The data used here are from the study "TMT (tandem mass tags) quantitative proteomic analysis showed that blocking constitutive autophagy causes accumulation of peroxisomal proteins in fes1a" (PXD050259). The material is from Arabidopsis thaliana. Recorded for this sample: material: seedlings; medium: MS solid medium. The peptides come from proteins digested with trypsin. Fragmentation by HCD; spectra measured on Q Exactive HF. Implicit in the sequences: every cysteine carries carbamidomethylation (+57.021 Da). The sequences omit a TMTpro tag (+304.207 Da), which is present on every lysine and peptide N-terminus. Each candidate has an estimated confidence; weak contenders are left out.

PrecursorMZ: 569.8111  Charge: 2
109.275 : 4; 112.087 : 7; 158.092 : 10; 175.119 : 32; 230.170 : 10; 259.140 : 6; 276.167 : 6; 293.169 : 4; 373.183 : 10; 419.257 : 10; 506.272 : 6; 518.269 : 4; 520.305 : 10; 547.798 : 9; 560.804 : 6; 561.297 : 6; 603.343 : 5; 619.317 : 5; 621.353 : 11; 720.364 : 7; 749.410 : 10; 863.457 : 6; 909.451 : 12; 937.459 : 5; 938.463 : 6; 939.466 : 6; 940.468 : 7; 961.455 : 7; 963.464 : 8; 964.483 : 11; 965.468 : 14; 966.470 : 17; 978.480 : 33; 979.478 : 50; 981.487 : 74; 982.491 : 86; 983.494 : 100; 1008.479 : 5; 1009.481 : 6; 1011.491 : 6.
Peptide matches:
1) NTTQNTR (firm, 99%)
Chemical formula: C39[13C]7H80N14[15N]2O17 | Neutral mass: 1137.608 Da | Order taken from the database: none
Marked peaks: 175.12 [y1]; 276.17 [y2]; 518.27 [y4]; 619.32 [y5]; 720.36 [y6]; 419.26 [b1]; 520.31 [b2]; 621.35 [b3]; 749.41 [b4]; 863.46 [b5]; 158.09 [y1-NH3]; 259.14 [y2-NH3]; 373.18 [y3-NH3]; 603.34 [b3-H2O]; 560.80 [prec-H2O²⁺]; 561.30 [prec-NH3²⁺]; 112.09 [immonium R-NH3]